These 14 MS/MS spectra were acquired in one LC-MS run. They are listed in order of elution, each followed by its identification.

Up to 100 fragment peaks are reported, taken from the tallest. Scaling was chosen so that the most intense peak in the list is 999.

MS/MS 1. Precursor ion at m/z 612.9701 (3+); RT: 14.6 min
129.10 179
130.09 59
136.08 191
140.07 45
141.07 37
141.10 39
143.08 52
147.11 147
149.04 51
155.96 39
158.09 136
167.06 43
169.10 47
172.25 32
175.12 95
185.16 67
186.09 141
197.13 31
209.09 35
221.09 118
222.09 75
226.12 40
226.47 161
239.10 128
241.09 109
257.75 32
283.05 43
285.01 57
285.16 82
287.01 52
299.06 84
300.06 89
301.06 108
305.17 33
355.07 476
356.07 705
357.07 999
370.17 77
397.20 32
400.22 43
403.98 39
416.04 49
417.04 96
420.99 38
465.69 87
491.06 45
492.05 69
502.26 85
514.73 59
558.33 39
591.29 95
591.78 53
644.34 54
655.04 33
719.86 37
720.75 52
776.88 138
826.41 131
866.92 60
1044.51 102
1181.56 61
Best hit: NAVNSAVHGGAGSAAAPTER
Confidence: highly likely
Next best: none close
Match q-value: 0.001
Assigned peaks:
mz,ion
186.09,b2
776.88,y17++
158.09,a2
826.41,y18++
1044.51,y12
175.12,y1
591.29,y13++
502.26,y4
285.16,b3
1181.56,y13
644.34,y6
719.86,y16++
397.20,b8++

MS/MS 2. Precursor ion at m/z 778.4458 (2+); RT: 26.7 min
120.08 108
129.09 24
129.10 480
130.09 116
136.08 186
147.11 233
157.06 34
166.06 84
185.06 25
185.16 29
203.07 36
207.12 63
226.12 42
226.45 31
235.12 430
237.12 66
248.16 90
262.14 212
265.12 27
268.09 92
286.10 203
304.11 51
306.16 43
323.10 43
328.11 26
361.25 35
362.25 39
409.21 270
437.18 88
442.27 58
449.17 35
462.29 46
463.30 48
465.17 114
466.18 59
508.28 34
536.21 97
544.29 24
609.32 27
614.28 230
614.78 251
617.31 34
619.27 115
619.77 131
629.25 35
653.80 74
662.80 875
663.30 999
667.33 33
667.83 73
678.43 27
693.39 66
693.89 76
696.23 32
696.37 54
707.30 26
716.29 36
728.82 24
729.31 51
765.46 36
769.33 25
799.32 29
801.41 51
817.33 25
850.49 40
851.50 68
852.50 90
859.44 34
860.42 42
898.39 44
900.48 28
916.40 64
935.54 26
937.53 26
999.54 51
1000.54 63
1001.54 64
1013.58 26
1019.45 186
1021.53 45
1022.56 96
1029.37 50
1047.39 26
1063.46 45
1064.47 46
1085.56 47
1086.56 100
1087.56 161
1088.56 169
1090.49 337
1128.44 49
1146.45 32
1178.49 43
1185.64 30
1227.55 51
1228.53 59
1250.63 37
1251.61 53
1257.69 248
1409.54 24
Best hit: AVKPFLVTSGNPPTK
Confidence: highly likely
Next best: none close
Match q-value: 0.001
Assigned peaks:
mz,ion
129.10,y1-H2O
1257.69,y12
147.11,y1
130.09,y1-NH3
120.08,F immonium
248.16,y2
693.89,y13++ isotope
693.39,y13++
442.27,y4
801.41,y8
900.48,y9
Likely also present: DDPHAC[Carbamidomethyl]YSTVFDK [z=2] - y2 262.14, b3 328.11, y3 409.21, b4 465.17, y4 508.28, b5 536.21, y5 609.32, y8 1019.45, b9 1047.39, y9 1090.49, b10 1146.45, y10 1227.55

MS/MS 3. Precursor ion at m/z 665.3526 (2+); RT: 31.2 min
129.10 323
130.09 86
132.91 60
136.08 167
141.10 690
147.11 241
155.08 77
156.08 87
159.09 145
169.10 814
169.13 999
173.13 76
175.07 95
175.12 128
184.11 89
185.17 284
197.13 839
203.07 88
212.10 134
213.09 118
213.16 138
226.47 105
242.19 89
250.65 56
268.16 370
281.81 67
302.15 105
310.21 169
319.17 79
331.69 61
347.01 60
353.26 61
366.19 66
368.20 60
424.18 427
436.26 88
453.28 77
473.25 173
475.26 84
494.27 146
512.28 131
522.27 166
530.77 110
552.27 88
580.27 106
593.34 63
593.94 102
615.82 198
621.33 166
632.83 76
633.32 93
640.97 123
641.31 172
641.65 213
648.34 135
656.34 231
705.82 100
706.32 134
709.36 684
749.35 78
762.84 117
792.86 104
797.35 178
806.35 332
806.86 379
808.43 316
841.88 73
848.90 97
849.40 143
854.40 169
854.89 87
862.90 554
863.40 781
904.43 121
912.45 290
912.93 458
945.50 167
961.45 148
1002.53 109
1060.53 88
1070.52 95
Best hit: VGLDHVSFGVGSR
Confidence: almost certain
Next best: none close
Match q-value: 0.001
Assigned peaks:
mz,ion
709.36,y7
129.10,a2
808.43,y8
912.45,b9
656.34,precursor-H2O++
615.82,y12++
473.25,y9++
945.50,y9
522.27,b5
621.33,b6
494.27,a5
175.12,y1
530.77,y10++
302.15,y3-NH3
242.19,a3
1060.53,y10
475.26,y5
319.17,y3
593.34,a6

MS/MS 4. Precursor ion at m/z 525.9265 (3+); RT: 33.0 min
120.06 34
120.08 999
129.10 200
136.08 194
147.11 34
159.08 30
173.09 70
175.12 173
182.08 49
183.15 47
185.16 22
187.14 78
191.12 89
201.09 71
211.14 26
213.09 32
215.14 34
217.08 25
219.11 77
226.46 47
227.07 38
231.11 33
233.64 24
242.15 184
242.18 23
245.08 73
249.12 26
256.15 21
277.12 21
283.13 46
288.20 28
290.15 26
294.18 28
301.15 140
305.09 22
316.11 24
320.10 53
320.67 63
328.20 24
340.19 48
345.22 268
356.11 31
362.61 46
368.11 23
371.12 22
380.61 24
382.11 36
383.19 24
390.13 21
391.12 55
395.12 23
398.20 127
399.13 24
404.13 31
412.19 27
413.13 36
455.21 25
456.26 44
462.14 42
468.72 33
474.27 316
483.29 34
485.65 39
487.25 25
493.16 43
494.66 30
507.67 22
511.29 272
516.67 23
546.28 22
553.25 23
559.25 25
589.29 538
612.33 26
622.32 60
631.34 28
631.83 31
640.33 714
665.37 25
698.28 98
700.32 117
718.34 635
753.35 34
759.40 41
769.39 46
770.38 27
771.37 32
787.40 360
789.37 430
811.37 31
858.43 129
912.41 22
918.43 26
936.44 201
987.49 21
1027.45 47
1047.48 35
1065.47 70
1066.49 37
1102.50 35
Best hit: KGDPIEFAEDEGIR
Confidence: almost certain
Next best: none close
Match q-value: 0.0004
Assigned peaks:
mz,ion
120.08,F immonium
640.33,b6
718.34,y6
589.29,y5
789.37,y7
787.40,b7
474.27,y4
511.29,b5
345.22,y3
936.44,y8
175.12,y1
301.15,b3
858.43,b8
398.20,b4
700.32,y6-H2O
191.12,int FA-CO
219.11,int FA
245.08,int ED
201.09,int AE
173.09,int AE-CO
320.67,b6++
622.32,b6-H2O
340.19,int PIE
183.15,int PI-CO
769.39,b7-H2O
456.26,y4-H2O
759.40,a7
227.07,int ED-H2O
1102.50,b10
1047.48,y9-H2O
483.29,a5
468.72,y8++
213.09,int DP
771.37,y7-H2O
288.20,y2
918.43,y8-H2O
249.12,int EF-CO
211.14,int PI
487.25,int PIEF
455.21,int DPIE
217.08,int ED-CO
316.11,int AED
328.20,y3-NH3
383.19,int GDPI
277.12,int EF
256.15,b5++

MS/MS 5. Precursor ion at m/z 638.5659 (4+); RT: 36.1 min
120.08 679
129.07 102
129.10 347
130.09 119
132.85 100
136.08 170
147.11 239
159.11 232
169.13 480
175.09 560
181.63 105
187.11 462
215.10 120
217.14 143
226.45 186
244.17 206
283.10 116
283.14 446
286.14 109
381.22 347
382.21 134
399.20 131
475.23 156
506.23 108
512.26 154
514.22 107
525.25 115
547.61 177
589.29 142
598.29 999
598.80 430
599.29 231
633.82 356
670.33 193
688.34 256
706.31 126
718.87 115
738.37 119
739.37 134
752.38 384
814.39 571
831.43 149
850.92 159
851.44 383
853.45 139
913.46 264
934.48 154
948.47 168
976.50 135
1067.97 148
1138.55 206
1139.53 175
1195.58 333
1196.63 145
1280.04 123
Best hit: LMAGHELVTEGFAPGQVGSSAMPHK
Confidence: highly likely
Next best: none close
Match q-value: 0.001
Assigned peaks:
mz,ion
598.29,y12++
120.08,F immonium
814.39,y8
283.14,int PGQ
752.38,b7
851.44,b8
633.82,y13++
129.10,y1-H2O
381.22,y3
1195.58,y12
913.46,y9
147.11,y1
1138.55,b11
670.33,y6
948.47,y19-NH3++
850.92,y17++
512.26,y4
934.48,b9-H2O
217.14,a2
589.29,y12-H2O++
382.21,int PGQV
739.37,y7-H2O
399.20,y12+++
130.09,y1-NH3
129.07,int AG

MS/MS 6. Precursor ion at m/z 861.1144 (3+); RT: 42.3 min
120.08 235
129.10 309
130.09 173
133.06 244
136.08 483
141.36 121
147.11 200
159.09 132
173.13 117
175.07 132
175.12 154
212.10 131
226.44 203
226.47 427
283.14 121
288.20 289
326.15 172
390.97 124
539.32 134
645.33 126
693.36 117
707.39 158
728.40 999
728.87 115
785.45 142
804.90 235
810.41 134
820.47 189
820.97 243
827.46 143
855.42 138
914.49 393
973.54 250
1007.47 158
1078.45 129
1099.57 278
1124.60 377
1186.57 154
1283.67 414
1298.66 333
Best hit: KPDVVFVTSPNNPSGQSVPLDDLR
Confidence: highly likely
Next best: none close
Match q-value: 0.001
Assigned peaks:
mz,ion
728.40,y6
1283.67,y12
914.49,y8
1298.66,b12
288.20,y2
1099.57,y10
973.54,b9
804.90,y15++
120.08,F immonium
326.15,int PNN
175.12,y1
827.46,y7
785.45,b7
539.32,b5
212.10,int PN

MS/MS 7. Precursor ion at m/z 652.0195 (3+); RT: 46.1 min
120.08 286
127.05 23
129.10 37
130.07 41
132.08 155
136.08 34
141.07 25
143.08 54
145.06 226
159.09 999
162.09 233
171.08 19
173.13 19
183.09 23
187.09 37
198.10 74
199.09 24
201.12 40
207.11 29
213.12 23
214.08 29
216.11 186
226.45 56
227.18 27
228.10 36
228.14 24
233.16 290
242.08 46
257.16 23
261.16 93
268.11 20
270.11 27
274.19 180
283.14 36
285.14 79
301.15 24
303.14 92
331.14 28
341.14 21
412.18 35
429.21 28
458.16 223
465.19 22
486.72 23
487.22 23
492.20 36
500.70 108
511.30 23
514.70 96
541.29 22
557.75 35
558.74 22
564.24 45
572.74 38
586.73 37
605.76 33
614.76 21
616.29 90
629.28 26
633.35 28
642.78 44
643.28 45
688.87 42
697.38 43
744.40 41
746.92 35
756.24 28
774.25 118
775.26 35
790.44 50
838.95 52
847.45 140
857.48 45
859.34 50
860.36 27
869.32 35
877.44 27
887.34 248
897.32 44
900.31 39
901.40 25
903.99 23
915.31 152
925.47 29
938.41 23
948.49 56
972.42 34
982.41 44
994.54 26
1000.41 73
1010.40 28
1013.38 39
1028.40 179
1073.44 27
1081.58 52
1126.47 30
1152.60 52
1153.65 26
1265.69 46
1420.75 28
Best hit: FINSVQLASHLANIGDVR
Confidence: almost certain
Next best: none close
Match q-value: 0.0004
Assigned peaks:
mz,ion
233.16,a2
120.08,F immonium
274.19,y2
847.45,y16++
261.16,b2
1081.58,y10
838.95,y16-NH3++
1152.60,y11
790.44,y15++
1265.69,y12
857.48,y8
697.38,y13++
688.87,y13-NH3++
744.40,y7
283.14,int NSV-H2O
746.92,y14++
429.21,y4-NH3
633.35,y12++
994.54,y9
301.15,int NSV
903.99,y17++
257.16,y2-NH3
541.29,y10++

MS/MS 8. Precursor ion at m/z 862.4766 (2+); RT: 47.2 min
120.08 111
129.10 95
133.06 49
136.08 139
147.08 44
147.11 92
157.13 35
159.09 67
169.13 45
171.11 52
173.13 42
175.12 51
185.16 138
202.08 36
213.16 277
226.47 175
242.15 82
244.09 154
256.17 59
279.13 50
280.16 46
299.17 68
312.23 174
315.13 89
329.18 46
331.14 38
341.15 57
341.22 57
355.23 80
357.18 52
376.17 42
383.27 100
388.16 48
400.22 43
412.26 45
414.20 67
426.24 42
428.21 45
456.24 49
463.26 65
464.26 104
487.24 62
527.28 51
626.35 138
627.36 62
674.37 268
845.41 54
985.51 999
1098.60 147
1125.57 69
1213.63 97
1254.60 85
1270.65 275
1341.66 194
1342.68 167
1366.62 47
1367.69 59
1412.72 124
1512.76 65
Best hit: LVVAAGDIPVDTPMGLR
Confidence: almost certain
Next best: none close
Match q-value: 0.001
Assigned peaks:
mz,ion
985.51,y9
213.16,b2
1270.65,y12
674.37,y6
312.23,b3
244.09,int AGD
1098.60,y10
626.35,b7
185.16,a2
1412.72,y14
383.27,b4
1213.63,y11
315.13,int AAGD
242.15,int VAA
299.17,int VAAG
341.22,int VVAA
171.11,int VA
357.18,int AGDI
175.12,y1

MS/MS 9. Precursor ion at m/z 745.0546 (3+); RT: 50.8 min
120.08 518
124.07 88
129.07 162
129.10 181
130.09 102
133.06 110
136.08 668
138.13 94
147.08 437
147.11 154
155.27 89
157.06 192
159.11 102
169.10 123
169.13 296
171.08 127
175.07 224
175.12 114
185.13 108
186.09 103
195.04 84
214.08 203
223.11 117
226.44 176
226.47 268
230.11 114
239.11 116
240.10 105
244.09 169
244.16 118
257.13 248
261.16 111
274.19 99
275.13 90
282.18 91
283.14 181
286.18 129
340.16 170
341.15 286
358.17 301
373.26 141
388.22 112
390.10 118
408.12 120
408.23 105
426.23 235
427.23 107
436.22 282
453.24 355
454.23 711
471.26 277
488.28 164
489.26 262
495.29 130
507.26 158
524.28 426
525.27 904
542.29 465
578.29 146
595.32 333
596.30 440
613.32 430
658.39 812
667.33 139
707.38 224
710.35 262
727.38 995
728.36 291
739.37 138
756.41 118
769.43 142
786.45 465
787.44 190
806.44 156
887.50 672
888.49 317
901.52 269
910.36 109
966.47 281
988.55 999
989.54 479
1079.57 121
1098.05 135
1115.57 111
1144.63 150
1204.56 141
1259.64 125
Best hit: SSSPALAAAFADGVTTQGLDVVR
Confidence: almost certain
Next best: none close
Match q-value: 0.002
Assigned peaks:
mz,ion
988.55,y9
525.27,b6-H2O
658.39,y6
887.50,y8
120.08,F immonium
786.45,y7
596.30,b7-H2O
147.08,a2
341.15,b4-H2O
471.26,y4-NH3
175.07,b2
157.06,b2-H2O
244.09,b3-H2O
488.28,y4
1144.63,y11
769.43,y7-NH3
373.26,y3
667.33,b8-H2O
739.37,precursor-NH3+++
1259.64,y12
175.12,y1
274.19,y2
282.18,int PAL

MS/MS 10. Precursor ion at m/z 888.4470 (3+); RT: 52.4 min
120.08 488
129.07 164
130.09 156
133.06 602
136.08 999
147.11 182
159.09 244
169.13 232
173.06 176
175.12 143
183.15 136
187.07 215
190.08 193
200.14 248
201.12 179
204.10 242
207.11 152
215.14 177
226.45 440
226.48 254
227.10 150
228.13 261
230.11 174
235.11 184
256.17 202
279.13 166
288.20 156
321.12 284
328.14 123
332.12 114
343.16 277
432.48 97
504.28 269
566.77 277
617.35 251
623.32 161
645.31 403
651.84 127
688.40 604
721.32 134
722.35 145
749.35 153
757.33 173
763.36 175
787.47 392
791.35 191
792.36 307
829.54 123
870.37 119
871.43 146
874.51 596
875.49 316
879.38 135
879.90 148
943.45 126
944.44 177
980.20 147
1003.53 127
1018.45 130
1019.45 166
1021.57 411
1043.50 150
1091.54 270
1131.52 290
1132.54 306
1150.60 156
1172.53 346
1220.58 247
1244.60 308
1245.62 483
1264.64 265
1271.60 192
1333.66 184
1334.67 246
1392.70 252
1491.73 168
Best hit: VGVVDQGSDSVEVQDQFSVALSELR
Confidence: almost certain
Next best: none close
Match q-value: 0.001
Assigned peaks:
mz,ion
688.40,y6
874.51,y8
120.08,F immonium
1245.62,y23-NH3++
1021.57,y9
787.47,y7
1172.53,b12
343.16,int VDQ
504.28,y4
1264.64,y11
1392.70,y12
617.35,y5
256.17,b3
1271.60,b13
944.44,b10
288.20,y2
1043.50,b11
175.12,y1

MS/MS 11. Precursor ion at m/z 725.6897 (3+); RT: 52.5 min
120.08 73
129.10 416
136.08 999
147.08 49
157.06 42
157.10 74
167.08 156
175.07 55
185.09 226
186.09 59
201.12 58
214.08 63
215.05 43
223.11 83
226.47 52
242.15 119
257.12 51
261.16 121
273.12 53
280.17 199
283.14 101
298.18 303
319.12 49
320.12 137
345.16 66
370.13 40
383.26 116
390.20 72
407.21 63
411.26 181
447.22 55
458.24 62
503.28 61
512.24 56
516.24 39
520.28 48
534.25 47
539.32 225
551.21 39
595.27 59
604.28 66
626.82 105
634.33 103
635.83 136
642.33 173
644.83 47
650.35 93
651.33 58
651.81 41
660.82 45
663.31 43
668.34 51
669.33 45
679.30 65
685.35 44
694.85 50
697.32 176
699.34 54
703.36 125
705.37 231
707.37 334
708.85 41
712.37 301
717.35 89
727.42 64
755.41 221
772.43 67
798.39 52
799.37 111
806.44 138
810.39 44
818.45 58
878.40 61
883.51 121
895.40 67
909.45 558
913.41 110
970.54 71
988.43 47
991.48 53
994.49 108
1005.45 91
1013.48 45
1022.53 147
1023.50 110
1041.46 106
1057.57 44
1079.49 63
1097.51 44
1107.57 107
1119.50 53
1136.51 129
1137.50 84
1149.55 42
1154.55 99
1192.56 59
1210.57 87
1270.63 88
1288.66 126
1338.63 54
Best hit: ANAWQQVVEDDTLANIMTR
Confidence: highly likely
Next best: none close
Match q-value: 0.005
Assigned peaks:
mz,ion
705.37,y6
634.33,y5
407.21,y3
186.09,b2
818.45,y7
798.39,b7
257.12,b3
1149.55,y10

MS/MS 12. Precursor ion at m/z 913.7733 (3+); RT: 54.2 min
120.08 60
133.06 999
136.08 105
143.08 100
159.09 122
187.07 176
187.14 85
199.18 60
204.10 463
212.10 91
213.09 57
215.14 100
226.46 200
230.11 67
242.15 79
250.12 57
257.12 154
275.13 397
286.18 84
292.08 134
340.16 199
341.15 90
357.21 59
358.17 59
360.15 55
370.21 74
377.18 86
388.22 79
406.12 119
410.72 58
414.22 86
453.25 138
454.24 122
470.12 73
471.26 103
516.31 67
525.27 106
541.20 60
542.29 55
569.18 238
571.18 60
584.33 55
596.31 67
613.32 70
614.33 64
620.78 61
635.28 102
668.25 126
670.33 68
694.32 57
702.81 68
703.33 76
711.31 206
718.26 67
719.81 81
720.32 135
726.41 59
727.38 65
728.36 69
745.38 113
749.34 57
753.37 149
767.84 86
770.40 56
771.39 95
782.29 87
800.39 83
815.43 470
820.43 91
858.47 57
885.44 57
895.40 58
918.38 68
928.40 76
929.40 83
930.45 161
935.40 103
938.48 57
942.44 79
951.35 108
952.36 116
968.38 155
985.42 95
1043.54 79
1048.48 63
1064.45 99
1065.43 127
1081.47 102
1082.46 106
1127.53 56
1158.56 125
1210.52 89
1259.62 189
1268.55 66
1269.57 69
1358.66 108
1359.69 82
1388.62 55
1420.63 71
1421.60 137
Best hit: GHDTFC[Carbamidomethyl]PLGPWIVTDLDPSDVELR
Confidence: almost certain
Next best: none close
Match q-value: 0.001
Assigned peaks:
mz,ion
815.43,y7
1259.62,y11
930.45,y8
1158.56,y10
159.09,W immonium
1358.66,y12
1082.46,b10
1064.45,b10-H2O
985.42,b9
929.40,b8 isotope
1043.54,y9
928.40,b8
613.32,y5-H2O
718.26,b6
516.31,y4
1268.55,b11
727.38,y13-H2O++
120.08,F immonium

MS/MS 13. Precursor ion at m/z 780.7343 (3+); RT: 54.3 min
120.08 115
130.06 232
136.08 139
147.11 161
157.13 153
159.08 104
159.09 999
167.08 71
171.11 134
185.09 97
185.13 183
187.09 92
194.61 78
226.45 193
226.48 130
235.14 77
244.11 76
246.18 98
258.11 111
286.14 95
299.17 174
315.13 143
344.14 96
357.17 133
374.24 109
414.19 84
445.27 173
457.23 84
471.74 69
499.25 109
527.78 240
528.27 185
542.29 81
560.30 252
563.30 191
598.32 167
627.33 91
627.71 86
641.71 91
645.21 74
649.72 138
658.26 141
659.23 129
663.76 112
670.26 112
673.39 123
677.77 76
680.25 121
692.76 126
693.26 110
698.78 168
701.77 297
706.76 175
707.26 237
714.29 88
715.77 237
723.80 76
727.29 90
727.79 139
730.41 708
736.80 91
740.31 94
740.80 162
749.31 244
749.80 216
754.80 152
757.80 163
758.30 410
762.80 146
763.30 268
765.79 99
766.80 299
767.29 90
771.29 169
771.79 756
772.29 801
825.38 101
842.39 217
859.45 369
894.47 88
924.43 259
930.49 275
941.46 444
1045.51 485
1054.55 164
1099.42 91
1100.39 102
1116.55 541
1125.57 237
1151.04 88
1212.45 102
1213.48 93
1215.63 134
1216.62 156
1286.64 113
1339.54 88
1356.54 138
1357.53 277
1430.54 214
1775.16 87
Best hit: ALNEAVDEVIAVADAEGIDAGAVK
Confidence: almost certain
Next best: none close
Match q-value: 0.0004
Assigned peaks:
mz,ion
730.41,y8
1116.55,y12
1045.51,y11
941.46,b9
859.45,y9
930.49,y10
924.43,b9-NH3
560.30,y6
1125.57,b11
842.39,b8
185.13,b2
299.17,b3
445.27,y5
598.32,b6
1054.55,b10
147.11,y1
157.13,a2
315.13,int NEA
1215.63,y13
357.17,int LNE
673.39,y7
1286.64,y14
258.11,int ADA
374.24,y4
499.25,b5
246.18,y2
344.14,int VDE
286.14,int AVD
457.23,y10-NH3++
542.29,y6-H2O

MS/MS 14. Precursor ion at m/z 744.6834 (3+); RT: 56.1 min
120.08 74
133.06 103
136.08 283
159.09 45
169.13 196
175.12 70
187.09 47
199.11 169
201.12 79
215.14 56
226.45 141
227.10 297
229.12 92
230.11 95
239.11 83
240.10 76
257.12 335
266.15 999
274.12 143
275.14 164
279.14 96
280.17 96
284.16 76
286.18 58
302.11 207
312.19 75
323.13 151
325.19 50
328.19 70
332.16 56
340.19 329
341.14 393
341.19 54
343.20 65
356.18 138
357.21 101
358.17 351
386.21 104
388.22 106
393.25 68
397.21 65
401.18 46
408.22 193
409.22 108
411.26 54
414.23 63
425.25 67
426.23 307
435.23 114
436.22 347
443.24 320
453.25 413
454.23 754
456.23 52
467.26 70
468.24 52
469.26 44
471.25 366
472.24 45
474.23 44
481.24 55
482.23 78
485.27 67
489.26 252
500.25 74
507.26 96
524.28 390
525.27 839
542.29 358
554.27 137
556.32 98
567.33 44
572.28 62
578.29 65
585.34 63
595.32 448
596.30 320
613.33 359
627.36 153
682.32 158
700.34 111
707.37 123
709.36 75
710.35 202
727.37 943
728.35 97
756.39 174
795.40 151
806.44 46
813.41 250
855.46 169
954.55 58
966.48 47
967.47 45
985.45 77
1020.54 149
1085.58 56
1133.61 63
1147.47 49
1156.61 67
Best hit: DWVDGENPYAMVVEALGGPGR
Confidence: highly likely
Next best: none close
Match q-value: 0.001
Assigned peaks:
mz,ion
443.24,y5
136.08,Y immonium
302.11,b2
756.39,y8
855.46,y9
627.36,y7
274.12,a2
386.21,y4
556.32,y6
175.12,y1
1156.61,y12
954.55,y10
1085.58,y11
1147.47,b10
401.18,b3
159.09,W immonium
469.26,y10-NH3++

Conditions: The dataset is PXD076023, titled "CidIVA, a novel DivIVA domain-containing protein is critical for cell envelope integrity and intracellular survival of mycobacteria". FLAG immunoprecipitation from cell lysates; reduction with TCEP, alkylation with iodoacetamide, trypsin digestion 16 h at 37 °C, C18 cleanup; LC-MS/MS on Orbitrap, Proteome Discoverer results. Sample details: organism: Mycobacterium smegmatis; material: cell lysate immunoprecipitate; treatment: anti-FLAG pull-down; time: 12 h growth. Proteins were subjected to digestion with trypsin. Precursors were fragmented using HCD; instrument: orbitrap.